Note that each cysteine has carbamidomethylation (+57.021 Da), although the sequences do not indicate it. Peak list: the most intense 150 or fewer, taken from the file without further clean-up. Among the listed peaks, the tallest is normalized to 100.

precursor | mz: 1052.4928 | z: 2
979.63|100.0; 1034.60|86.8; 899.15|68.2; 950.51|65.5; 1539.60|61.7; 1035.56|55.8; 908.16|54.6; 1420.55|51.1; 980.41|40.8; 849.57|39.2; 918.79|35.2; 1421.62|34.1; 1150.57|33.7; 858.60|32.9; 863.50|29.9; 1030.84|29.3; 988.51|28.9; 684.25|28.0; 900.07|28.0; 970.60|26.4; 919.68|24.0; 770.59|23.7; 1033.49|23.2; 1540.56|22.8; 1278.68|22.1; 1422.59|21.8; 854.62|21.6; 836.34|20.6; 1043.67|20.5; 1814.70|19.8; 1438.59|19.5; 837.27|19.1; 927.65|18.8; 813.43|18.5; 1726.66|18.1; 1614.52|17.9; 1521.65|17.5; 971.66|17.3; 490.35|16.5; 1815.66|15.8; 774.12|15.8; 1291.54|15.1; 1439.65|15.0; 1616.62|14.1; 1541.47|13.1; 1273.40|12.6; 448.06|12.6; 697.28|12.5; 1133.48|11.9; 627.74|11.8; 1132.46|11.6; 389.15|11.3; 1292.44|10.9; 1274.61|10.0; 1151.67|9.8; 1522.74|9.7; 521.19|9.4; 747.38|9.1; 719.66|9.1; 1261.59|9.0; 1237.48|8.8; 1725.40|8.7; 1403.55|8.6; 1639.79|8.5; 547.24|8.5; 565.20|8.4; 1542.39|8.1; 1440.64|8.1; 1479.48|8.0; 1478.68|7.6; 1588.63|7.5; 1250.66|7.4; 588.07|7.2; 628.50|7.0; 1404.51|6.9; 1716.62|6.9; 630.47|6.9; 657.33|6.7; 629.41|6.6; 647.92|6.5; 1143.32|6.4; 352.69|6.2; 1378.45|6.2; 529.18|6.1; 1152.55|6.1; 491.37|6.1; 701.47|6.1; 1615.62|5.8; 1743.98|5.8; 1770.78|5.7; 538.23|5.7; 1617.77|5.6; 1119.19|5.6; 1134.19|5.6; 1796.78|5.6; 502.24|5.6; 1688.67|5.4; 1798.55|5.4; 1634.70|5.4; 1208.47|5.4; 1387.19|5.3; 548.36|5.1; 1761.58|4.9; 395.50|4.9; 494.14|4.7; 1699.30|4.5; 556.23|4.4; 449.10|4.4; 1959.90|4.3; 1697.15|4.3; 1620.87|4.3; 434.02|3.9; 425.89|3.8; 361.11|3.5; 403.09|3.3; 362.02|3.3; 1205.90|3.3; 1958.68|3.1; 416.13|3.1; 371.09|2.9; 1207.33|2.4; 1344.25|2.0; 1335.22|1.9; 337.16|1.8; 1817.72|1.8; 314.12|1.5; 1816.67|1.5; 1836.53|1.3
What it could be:
1) SYQSVTCQVTHEGHTVE[Methyl]K (confidence 90%)
Calculated mass: 2102.9691 Da
Matched intensity: 49%
Bond coverage: 13 of 17
Neutral mass: 2102.971 Da
Identified fragments: b17^2 (979.63); y8 (950.51); y13 (1539.60); b16^2 (908.16); b12 (1420.55); b12 13C (1421.62); y10 (1150.57); b15^2 (858.60); y15^2 (863.50); y6 (684.25); y13^2 (770.59); y9-H2O (1033.49); y13 13C (1540.56); y11 (1278.68); precursor-H2O^2 (1043.67); b16 (1814.70); y12 (1438.59); y16^2 (927.65); y7 (813.43); b14 (1614.52); y13-H2O (1521.65); y4 (490.35); b16 13C (1815.66); b11 (1291.54); y12 13C (1439.65); b11-H2O (1273.40); b4-H2O (448.06); y10-NH3 (1133.48); y10-H2O (1132.46); y3 (389.15); b11 13C (1292.44); y10 13C (1151.67); y13-H2O 13C (1522.74); y11-NH3 (1261.59); b12-NH3 (1403.55); b5-H2O (547.24); b5 (565.20); b12-NH3 13C (1404.51); y4 13C (491.37); b14 13C (1615.62); b16-H2O (1796.78); y14-H2O (1620.87); b3-H2O (361.11); y3-H2O (371.09)

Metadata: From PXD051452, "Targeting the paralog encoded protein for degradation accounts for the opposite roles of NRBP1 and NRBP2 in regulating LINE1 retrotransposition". This sample is of Homo sapiens origin. The sample: strain: MCF-7; material: cells; extract: immunoprecipitate, in-gel trypsin digest. Digestion of the proteins employed trypsin. Fragments were measured at unit resolution, so match them within 0.5 m/z.